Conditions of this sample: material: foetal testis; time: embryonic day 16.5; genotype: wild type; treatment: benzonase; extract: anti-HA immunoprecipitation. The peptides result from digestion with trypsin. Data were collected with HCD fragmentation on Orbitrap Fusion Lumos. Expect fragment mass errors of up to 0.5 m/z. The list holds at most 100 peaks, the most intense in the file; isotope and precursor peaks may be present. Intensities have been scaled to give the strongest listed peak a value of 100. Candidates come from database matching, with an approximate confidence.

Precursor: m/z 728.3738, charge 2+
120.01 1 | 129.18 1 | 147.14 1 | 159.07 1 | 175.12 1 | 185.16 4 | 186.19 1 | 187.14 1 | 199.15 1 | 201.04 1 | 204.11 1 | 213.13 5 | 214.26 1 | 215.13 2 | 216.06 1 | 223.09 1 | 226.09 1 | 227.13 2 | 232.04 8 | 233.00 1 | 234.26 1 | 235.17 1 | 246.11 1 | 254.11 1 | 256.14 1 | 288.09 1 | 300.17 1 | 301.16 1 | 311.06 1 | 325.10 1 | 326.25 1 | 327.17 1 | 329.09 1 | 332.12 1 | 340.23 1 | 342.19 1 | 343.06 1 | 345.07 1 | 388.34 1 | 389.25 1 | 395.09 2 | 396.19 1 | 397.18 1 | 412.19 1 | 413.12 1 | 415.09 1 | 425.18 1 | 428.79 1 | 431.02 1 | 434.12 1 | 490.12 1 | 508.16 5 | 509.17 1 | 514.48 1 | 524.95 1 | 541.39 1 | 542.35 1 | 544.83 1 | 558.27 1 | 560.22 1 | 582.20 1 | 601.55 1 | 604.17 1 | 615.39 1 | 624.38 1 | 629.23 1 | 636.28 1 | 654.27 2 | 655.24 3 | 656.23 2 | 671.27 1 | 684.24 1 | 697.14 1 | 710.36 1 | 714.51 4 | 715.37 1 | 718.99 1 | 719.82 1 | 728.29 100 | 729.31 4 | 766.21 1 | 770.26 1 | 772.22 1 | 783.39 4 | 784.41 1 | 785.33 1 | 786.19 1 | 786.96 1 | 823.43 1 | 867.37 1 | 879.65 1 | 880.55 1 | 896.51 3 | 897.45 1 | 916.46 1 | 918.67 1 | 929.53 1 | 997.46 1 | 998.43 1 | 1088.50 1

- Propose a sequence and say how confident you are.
  AC[+57.0215]INTLQFLYGR, probability 0.98

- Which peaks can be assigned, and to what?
  120.01: imm(F) | 175.12: y1 | 232.04: b2 or y2 | 345.07: b3 | 395.09: y3 | 396.19: y3 M+1 | 508.16: y4 | 509.17: y4 M+1 | 560.22: b5 | 655.24: y5 | 783.39: y6 | 784.41: y6 M+1 | 896.51: y7 | 897.45: y7 M+1 | 997.46: y8 | 998.43: y8 M+1

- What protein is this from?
  Chromosome transmission fidelity protein 18 homolog (Chtf18, Q8BIW9), residues 545 to 556.

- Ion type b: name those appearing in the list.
  b3 and b5.